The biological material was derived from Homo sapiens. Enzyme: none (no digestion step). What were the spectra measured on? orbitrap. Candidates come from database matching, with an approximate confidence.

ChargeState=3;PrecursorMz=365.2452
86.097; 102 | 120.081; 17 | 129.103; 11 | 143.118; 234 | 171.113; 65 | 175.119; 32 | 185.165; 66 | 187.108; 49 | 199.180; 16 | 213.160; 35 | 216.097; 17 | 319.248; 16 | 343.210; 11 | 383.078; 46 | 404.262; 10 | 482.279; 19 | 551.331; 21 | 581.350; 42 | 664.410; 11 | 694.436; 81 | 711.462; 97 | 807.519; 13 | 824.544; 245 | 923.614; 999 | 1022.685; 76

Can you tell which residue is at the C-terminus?
Arginine, R.

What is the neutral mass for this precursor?
1092.714 Da, found by subtracting 1.00728 from the m/z and multiplying the difference by 3.

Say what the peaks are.
175.119 (y1 +R); 343.210 (y3 +AP); 711.462 (y6 +IVR); 824.544 (y7 +I); 923.614 (y8 +V); 1022.685 (y9 +V); 171.113 (b2 +AV); 581.350 (y5-NH3); 694.436 (y6-NH3); 807.519 (y7-NH3); 404.262 (y7-NH3++); 143.118 (a2); 185.165 (internal VI-CO); 213.160 (internal VI); 86.097 (immonium L/I)

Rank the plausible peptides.
AVVIIVRAPR
Reliability: confident, 99%